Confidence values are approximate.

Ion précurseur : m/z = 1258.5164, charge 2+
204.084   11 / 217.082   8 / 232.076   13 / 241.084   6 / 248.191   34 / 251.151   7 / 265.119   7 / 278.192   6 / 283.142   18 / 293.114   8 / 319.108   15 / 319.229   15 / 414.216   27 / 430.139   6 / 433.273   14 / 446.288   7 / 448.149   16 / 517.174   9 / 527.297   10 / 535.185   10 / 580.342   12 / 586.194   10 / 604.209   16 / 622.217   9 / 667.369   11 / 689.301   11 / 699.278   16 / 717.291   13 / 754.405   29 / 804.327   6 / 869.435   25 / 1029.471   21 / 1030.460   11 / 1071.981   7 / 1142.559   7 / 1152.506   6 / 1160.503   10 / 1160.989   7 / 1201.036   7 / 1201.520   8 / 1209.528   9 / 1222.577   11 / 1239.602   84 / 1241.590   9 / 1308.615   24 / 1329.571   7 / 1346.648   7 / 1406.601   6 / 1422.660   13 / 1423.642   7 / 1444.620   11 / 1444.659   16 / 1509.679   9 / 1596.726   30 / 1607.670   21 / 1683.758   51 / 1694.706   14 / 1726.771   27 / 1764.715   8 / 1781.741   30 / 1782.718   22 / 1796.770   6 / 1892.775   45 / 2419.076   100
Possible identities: {"C(cam)ASESSISSSNS(ph)PLC(cam)DSSFNAPK(+4)": "very high, 98%"}
Modified residues: carbamidomethylation on C1, phosphorylation on S12, carbamidomethylation on C15 and a SILAC label on K23; Molecular formula: C97H151[2H]4N28O44PS2; Monoisotopic mass: 2515.0182 Da; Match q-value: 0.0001; Protein's organism: Homo sapiens; Measured neutral mass: 2515.018 Da
Peaks accounted for: [(248.191, "y2"), (319.229, "y3"), (433.273, "y4"), (580.342, "y5"), (667.369, "y6"), (754.405, "y7"), (869.435, "y8"), (1029.471, "y9"), (1142.559, "y10"), (1239.602, "y11"), (1406.601, "y12"), (1607.670, "y14"), (1694.706, "y15"), (1781.741, "y16"), (232.076, "b2"), (319.108, "b3"), (448.149, "b4"), (535.185, "b5"), (622.217, "b6"), (1222.577, "y11-NH3"), (1308.615, "y12-H3PO4"), (1422.660, "y13-H3PO4"), (1596.726, "y15-H3PO4"), (1683.758, "y16-H3PO4"), (1764.715, "y16-NH3"), (430.139, "b4-H2O"), (517.174, "b5-H2O"), (604.209, "b6-H2O"), (717.291, "b7-H2O"), (204.084, "a2"), (1209.528, "prec-H3PO4++"), (217.082, "int(SE)"), (283.142, "int(NAP)")]

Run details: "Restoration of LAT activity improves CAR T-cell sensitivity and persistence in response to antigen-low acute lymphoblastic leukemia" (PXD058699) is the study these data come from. Derived from Homo sapiens. Proteins were digested with trypsin. Instrument for these spectra: Q Exactive HF-X. The peak lists were processed by MaxQuant, which moves fragments of known charge to their 1+ m/z.